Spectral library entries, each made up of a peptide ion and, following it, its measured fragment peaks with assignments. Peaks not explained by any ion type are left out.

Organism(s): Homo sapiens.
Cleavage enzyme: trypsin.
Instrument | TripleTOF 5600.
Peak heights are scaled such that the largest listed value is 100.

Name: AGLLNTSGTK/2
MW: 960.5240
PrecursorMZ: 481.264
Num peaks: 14
86.095 33 imm L/I
214.159 12 a3
242.149 33 b3
305.181 14 y3
392.213 19 y4
417.246 8 y8^2
475.251 8 y5-18
493.256 28 y5
589.303 14 y6-18
607.312 100 y6
703.374 10 y7-17
720.398 68 y7
833.486 14 y8
890.480 10 y9
Confidence: confident, 99%

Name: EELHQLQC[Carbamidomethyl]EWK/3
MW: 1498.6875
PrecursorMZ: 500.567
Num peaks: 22
84.044 39 imm E-18
86.099 90 imm L/I
110.071 31 imm H
130.087 32 y1-17
333.190 80 y2
354.167 26 b3-18
462.234 56 y3
491.229 51 b4-18
556.247 26 y8-17^2
564.770 32 y8^2
605.241 24 y4-17
612.793 36 y9-17^2
619.282 77 b5-18
621.312 38 y9^2
622.275 85 y4
732.356 73 b6-18
733.310 100 y5-17
750.317 44 y5
750.344 32 parent^2
860.409 26 b7-18
863.403 24 y6
991.463 29 y7
Confidence: confident, 99%

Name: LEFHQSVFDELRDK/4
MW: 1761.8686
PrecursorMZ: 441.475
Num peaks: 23
86.097 100 imm L/I
120.080 86 imm F
129.102 24 y1-18
130.085 25 y1-17
147.113 28 y1
215.139 75 a2
243.137 19 b2
321.684 21 y5-18^2
413.194 36 int. FHQ
418.234 27 y3
461.739 18 y7^2
507.595 36 y12^3
531.329 24 y4
554.795 25 y9^2
609.813 25 y10-18^2
618.813 18 y10^2
642.373 20 y5-18
660.373 46 y5
687.356 20 y11^2
757.383 24 y6-18
775.388 46 y6
922.456 37 y7
1108.583 18 y9
Confidence: confident, 99%

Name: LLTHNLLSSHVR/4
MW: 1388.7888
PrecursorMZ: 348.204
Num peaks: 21
86.096 83 imm L/I
110.071 15 imm H
175.117 9 y1
199.181 38 a2
227.174 17 b2
274.189 11 y2
293.158 12 y5^2
353.161 8 int. THN
354.868 13 y9^3
388.551 60 y10^3
411.249 15 y3
426.243 52 y11^3
463.271 12 y8^2
498.282 28 y4
531.800 17 y9^2
579.321 16 b5
582.315 10 y10^2
585.314 100 y5
698.406 27 y6
811.463 8 y7
925.533 13 y8
Confidence: confident, 99%